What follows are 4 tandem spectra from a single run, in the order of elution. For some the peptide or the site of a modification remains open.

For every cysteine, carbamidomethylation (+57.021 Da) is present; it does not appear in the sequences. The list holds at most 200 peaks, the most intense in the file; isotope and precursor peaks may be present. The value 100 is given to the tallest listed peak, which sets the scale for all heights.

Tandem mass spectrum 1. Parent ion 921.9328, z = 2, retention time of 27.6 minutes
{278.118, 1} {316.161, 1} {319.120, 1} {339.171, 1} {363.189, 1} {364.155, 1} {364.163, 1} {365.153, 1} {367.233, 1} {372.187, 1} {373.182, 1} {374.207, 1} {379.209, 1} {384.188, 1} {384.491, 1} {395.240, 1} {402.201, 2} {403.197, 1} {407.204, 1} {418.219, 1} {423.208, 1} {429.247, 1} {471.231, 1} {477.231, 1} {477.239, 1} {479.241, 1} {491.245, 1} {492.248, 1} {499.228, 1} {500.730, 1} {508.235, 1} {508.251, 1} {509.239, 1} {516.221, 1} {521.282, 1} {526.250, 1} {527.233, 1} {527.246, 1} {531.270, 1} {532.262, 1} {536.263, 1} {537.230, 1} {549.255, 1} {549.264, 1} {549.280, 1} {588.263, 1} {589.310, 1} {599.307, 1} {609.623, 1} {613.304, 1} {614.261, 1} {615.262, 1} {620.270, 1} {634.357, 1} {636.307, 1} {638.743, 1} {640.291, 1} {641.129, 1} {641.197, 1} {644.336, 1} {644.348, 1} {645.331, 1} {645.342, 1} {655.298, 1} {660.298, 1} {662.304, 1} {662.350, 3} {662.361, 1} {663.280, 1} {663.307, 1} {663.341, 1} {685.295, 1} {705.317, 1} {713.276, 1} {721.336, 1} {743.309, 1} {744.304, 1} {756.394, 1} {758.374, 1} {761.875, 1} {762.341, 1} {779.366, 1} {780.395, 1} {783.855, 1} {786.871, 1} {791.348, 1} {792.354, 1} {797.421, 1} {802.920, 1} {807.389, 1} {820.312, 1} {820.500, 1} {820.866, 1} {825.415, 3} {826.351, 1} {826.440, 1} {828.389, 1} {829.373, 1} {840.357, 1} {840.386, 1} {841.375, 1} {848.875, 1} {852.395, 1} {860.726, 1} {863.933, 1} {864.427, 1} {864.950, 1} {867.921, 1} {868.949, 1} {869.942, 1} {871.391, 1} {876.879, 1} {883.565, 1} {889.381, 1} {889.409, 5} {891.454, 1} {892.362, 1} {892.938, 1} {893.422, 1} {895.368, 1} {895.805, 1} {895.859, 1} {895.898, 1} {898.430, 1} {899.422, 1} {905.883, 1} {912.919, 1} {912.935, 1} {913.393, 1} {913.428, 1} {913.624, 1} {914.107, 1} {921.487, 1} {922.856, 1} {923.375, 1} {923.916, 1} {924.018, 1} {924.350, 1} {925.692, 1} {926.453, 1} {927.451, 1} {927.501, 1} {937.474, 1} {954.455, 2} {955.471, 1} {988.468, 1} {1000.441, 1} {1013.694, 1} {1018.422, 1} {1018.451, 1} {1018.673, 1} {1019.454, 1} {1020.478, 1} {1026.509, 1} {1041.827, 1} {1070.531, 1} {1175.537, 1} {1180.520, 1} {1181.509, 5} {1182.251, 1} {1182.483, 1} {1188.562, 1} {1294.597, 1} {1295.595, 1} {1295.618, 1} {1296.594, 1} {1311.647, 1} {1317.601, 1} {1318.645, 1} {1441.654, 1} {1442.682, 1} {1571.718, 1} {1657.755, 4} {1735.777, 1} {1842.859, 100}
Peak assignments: 363.19 (y3 +SEK), 526.25 (y4 +Y), 655.30 (y5 +Q[Deamidated]), 792.35 (y6 +H), 889.41 (y7 +P), 1018.45 (y8 +E), 1181.51 (y9 +Y), 1294.60 (y10 +I), 1441.65 (y11 +F), 721.34 (y11 2+), 1657.76 (y13 +SE), 829.37 (y13 2+), 893.42 (y14 2+ +K), 402.20 (b4), 549.26 (b5 +F), 662.35 (b6 +I), 825.42 (b7 +Y), 954.46 (b8 +E), 1188.56 (b10 +PH), 1317.60 (b11 +Q[Deamidated]), 848.88 (b14 2+ +YSE), 508.24 (y4-H2O), 871.39 (y7-H2O), 1000.44 (y8-H2O), 500.73 (y8-H2O 2+), 820.87 (y13-NH3 2+), 384.19 (b4-H2O), 644.34 (b6-H2O), 645.33 (b6-NH3), 840.36 (b14-NH3 2+), 374.21 (a4), 634.36 (a6), 797.42 (a7), 912.94 (precursor-H2O 2+), 913.43 (precursor-NH3 2+), 1842.86 (precursor), 364.16 (internal EPH), 477.23 (internal SEFI), 492.25 (internal KSEF), 614.26 (internal PHQ[Deamidated]YS), 645.34 (b6-H2O M+1), 1019.45 (y8 M+1), 1295.60 (y10 M+1), 1296.59 (y10 M+2)
Candidates, best first:
1. GKSEFIYEPHQ[Deamidated]YSEK - 0.85

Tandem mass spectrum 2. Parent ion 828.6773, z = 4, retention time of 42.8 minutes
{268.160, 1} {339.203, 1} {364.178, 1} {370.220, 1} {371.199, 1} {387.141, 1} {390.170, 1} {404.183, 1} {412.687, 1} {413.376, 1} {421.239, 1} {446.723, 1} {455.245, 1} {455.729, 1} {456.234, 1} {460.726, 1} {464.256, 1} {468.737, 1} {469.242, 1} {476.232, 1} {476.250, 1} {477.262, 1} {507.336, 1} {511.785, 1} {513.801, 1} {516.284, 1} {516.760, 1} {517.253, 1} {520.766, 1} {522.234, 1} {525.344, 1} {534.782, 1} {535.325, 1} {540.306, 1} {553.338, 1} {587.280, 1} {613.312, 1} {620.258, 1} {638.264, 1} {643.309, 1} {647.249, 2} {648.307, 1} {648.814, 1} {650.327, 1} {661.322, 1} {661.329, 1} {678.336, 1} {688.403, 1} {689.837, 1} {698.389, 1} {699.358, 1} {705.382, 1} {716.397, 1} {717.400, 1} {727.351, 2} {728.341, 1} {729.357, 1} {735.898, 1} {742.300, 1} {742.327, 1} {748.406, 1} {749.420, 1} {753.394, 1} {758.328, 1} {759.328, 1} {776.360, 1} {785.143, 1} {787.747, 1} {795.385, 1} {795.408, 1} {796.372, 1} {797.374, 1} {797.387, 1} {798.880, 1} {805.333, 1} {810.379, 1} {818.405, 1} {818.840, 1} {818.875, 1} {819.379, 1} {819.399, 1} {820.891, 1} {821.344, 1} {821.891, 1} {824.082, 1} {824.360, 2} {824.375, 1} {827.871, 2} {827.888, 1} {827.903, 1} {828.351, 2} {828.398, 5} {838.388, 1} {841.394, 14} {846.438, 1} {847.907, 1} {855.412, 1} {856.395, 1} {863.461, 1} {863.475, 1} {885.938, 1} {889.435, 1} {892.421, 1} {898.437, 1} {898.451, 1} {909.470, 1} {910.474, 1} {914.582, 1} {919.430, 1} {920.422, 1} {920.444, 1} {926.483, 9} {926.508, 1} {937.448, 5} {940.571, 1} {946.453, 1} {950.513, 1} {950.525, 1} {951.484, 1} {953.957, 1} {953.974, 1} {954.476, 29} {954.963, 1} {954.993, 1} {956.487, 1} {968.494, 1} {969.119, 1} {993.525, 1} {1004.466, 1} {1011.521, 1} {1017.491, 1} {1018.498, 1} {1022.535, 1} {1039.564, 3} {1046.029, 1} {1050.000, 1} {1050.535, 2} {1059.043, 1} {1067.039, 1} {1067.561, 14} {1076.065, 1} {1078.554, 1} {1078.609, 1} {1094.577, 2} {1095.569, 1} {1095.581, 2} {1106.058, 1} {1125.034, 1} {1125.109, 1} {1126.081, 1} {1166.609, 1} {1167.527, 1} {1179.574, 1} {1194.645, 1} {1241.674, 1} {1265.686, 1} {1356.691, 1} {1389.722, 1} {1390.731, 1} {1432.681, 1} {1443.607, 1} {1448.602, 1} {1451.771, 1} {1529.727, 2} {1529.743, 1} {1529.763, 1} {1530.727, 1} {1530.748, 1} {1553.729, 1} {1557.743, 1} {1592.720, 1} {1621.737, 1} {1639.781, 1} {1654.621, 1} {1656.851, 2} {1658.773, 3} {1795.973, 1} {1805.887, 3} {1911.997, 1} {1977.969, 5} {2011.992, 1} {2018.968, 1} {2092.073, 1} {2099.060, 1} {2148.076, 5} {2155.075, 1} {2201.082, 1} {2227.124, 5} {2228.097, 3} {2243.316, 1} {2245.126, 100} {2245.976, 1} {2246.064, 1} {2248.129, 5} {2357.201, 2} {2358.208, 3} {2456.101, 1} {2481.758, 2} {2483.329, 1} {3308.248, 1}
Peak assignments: 476.25 (y4), 661.33 (y6 +AN), 776.36 (y7 +D), 889.44 (y8 +I), 1004.47 (y9 +D), 1167.53 (y10 +Y), 1432.68 (y12 +HK), 1529.73 (y13 +P), 1805.89 (y15 +LY), 953.97 (y16 2+ +T), 1977.97 (y17 +A), 1046.03 (y18 2+ +I), 2148.08 (y19 +G), 2245.13 (y20 +P), 2358.21 (y21 +I), 370.22 (b3 +VNR), 613.31 (b5 +Q[Deamidated]N), 727.35 (b6 +N), 364.18 (b6 2+), 841.39 (b7 +N), 954.48 (b8 +L), 1067.56 (b9 +I), 838.39 (y14-NH3 2+), 2227.12 (y20-H2O), 2228.10 (y20-NH3), 824.36 (b7-NH3), 412.69 (b7-NH3 2+), 937.45 (b8-NH3), 468.74 (b8-H2O 2+), 1050.54 (b9-NH3), 699.36 (a6), 926.48 (a8), 1039.56 (a9), 339.20 (internal PGIA), 553.34 (internal PGIATL), 469.24 (b8-H2O 2+ M+1), 1530.73 (y13 M+1)
Candidates, best first:
1. VNRQ[Deamidated]NNNLIPGIATLYPHKYDIDANNQSK - 0.25
2. VN[Deamidated]RQNNNLIPGIATLYPHKYDIDANNQSK - 0.20
3. VNRQN[Deamidated]NNLIPGIATLYPHKYDIDANNQSK - 0.20
4. VNRQNN[Deamidated]NLIPGIATLYPHKYDIDANNQSK - 0.15

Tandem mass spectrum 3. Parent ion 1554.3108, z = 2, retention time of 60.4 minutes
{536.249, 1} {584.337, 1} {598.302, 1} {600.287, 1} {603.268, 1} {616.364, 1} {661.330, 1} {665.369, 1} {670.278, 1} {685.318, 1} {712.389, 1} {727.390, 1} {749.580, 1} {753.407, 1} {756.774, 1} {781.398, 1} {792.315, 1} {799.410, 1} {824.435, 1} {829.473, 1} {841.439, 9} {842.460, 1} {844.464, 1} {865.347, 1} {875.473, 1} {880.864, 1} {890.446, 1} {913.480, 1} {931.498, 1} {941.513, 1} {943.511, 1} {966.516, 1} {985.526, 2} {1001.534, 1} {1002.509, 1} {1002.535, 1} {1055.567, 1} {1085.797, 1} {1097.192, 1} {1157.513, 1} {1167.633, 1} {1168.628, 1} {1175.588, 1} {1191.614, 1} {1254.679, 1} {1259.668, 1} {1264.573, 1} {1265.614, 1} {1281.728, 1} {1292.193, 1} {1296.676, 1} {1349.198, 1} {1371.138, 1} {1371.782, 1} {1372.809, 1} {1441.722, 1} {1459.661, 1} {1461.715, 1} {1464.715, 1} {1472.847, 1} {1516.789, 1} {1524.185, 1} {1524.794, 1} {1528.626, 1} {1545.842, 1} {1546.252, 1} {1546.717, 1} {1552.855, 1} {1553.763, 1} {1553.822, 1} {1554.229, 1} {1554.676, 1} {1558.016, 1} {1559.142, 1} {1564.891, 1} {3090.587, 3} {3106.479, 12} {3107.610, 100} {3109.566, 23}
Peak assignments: 841.44 (y7), 1167.63 (y10 +LNV), 727.39 (b7), 931.50 (b9 +GF), 1002.54 (b10 +A), 1296.68 (y24-NH3 2+), 913.48 (b9-H2O), 3107.61 (precursor), 1168.63 (y10 M+1)
Candidates, best first:
1. AIINSN[Deamidated]LGFAPSNNGENIILNVPPLTEER - 0.20
2. AIIN[Deamidated]SNLGFAPSNNGENIILNVPPLTEER - 0.15
3. AIINSNLGFAPSNN[Deamidated]GENIILNVPPLTEER - 0.10

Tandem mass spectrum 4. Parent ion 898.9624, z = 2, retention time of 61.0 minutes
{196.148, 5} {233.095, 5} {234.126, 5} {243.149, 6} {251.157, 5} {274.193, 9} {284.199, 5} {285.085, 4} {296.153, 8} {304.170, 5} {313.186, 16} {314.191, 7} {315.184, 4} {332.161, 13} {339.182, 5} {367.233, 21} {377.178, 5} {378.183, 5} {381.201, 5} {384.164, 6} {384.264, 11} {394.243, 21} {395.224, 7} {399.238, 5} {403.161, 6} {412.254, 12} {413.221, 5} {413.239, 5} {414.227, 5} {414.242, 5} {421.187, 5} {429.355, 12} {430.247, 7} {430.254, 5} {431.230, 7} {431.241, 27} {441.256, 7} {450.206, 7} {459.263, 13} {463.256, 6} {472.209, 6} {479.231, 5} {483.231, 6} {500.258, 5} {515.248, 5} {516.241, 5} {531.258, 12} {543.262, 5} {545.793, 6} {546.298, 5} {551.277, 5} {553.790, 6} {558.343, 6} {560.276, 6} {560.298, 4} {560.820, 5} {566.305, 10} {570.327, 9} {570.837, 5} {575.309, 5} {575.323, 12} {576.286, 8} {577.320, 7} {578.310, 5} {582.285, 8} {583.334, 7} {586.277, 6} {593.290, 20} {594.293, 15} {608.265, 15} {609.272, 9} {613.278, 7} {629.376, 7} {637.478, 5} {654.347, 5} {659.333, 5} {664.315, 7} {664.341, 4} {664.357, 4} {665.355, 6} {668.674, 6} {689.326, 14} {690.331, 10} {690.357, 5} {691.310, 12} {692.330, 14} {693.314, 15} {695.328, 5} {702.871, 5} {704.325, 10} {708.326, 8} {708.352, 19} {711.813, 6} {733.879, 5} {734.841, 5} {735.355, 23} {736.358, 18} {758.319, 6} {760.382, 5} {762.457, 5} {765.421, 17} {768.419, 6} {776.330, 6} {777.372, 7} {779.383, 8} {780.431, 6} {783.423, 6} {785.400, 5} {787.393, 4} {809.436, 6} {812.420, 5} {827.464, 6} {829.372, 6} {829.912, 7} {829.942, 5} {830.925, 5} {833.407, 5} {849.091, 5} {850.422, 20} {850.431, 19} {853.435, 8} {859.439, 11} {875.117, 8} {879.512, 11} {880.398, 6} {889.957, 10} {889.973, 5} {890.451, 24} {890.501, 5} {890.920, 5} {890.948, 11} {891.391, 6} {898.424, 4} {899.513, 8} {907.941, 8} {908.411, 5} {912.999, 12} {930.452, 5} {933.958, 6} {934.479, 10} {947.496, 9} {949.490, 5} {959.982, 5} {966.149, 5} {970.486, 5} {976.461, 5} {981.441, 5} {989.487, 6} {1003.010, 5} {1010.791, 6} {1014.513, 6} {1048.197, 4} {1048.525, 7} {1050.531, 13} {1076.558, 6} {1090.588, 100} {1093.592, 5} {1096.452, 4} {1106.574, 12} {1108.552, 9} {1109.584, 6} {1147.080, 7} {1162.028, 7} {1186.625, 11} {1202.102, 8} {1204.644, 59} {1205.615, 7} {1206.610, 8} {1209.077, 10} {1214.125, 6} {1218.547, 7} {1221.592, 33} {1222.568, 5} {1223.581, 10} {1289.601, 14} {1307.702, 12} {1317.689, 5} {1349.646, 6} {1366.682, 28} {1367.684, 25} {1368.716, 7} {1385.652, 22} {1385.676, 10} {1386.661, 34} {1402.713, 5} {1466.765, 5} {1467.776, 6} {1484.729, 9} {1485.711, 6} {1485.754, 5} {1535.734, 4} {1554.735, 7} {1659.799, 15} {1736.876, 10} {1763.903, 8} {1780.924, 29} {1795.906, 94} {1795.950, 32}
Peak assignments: 430.25 (y3 +WKP), 577.32 (y4 +F), 664.34 (y5 +S), 850.42 (y6 +W), 949.49 (y7 +V), 1050.53 (y8 +T), 1222.57 (y10 +N[Deamidated]G), 1385.65 (y11 +Y), 1484.73 (y12 +V), 313.19 (b3 +QLA), 412.25 (b4 +V), 575.32 (b5 +Y), 690.36 (b6 +N[Deamidated]), 947.50 (b9 +GTV), 413.22 (y3-NH3), 560.30 (y4-NH3), 833.41 (y6-NH3), 394.24 (b4-H2O), 395.22 (b4-NH3), 930.45 (b9-NH3), 1349.65 (b12-H2O), 1535.73 (b13-H2O), 384.26 (a4), 889.96 (precursor-H2O 2+), 890.45 (precursor-NH3 2+), 314.19 (b3 M+1), 890.95 (precursor-NH3 2+ M+1), 1386.66 (y11 M+1)
Candidates, best first:
1. QLAVYN[Deamidated]GTVWSFWKP - 0.45

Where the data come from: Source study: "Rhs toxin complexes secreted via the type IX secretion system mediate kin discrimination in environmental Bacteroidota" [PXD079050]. Biological source: Chryseobacterium nematophagum. Recorded for this sample: material: culture supernatant (secreted proteins); genotype: wild type; time: overnight culture; extract: TCA precipitation. Peptides were generated by digestion with trypsin. The mass spectrometer was timsTOF HT.